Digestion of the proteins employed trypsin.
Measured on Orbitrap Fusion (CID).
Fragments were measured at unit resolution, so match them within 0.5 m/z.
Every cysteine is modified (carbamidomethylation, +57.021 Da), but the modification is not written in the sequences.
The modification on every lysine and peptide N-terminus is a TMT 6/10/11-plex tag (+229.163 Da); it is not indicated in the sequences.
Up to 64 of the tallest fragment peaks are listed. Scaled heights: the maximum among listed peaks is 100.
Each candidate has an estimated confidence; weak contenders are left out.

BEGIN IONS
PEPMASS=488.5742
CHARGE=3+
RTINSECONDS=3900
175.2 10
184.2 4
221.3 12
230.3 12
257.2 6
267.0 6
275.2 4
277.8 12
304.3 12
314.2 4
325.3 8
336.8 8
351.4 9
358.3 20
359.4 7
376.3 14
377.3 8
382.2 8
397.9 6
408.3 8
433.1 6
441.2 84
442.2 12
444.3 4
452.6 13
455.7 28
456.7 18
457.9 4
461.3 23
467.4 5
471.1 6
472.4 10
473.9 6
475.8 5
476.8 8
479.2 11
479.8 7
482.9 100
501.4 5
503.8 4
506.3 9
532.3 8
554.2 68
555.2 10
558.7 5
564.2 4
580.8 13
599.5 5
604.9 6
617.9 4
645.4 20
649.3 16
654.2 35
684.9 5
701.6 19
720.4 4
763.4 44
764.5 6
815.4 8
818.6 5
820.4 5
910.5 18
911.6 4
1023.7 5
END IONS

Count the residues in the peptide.
10 residues in total.

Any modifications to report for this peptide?
No, nothing to report.

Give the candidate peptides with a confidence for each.
AGMCNFIHER
P(correct): 0.99
Could also be: -

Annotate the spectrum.
175.2: y1 +R, 304.3: y2 +E, 441.2: y3 +H, 221.3: y3²⁺, 277.8: y4²⁺ +I, 701.6: y5 +F, 351.4: y5²⁺, 815.4: y6 +N, 408.3: y6²⁺, 358.3: b2 +AG, 649.3: b4 +MC, 763.4: b5 +N, 382.2: b5²⁺, 910.5: b6 +F, 455.7: b6²⁺, 1023.7: b7 +I, 580.8: b8²⁺ +H, 645.4: b9²⁺ +E, 479.2: y7-H2O²⁺, 461.3: a3, 554.2: y4 or y8²⁺, 482.9: precursor-H2O³⁺, 359.4: b2 13C, 442.2: y3 13C, 764.5: b5 13C, 911.6: b6 13C

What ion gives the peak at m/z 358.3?
m/z 358.3 is identified as b2, representing the first 2 residues (AG), charge 1+.

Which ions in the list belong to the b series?
b2, b4, b5, b6, b7, b8 and b9.